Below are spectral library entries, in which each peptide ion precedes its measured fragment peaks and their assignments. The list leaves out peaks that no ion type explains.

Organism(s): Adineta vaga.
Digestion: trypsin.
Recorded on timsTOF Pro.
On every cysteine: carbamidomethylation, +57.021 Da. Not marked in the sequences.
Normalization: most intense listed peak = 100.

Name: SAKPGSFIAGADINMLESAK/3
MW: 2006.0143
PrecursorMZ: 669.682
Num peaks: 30
244.093 8 GAD internal
305.184 7 y_3
315.128 8 AGAD internal
343.162 8 DIN internal
394.720 5 b_8^2
434.230 16 y_4
458.753 10 b_10^2
502.270 10 PGSFI internal
510.269 7 b_6-H2O
547.308 24 y_5
573.305 14 PGSFIA internal
574.784 5 y_11^2
601.300 5 y_12-H2O^2
647.349 4 a_7
657.341 12 b_7-H2O
666.848 5 y_13^2
675.349 100 b_7
678.348 22 y_6
731.375 12 y_14-H2O^2
760.432 6 a_8
788.425 52 b_8
792.393 90 y_7
859.469 14 b_9
905.480 20 y_8
916.489 15 b_10
1020.508 28 y_9
1091.545 6 y_10
1102.556 20 b_12
1148.563 35 y_11
1219.596 9 y_12
Reliability: near certain, 99%

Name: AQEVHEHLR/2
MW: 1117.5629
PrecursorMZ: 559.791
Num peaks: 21
267.111 6 HE internal
283.143 5 b_5^2
288.203 5 y_2
312.120 9 b_3-NH3
329.147 18 b_3
346.186 7 y_5^2
425.263 26 y_3
428.214 5 b_4
451.235 6 y_7-H2O^2
460.243 9 y_7^2
515.265 12 y_8-H2O^2
515.760 30 y_8-NH3^2
554.306 57 y_4
565.277 12 b_5
674.344 9 y_5-NH3
691.364 100 y_5
694.313 6 b_6
790.432 44 y_6
831.375 8 b_7
902.452 9 y_7-NH3
919.477 81 y_7
Reliability: near certain, 99%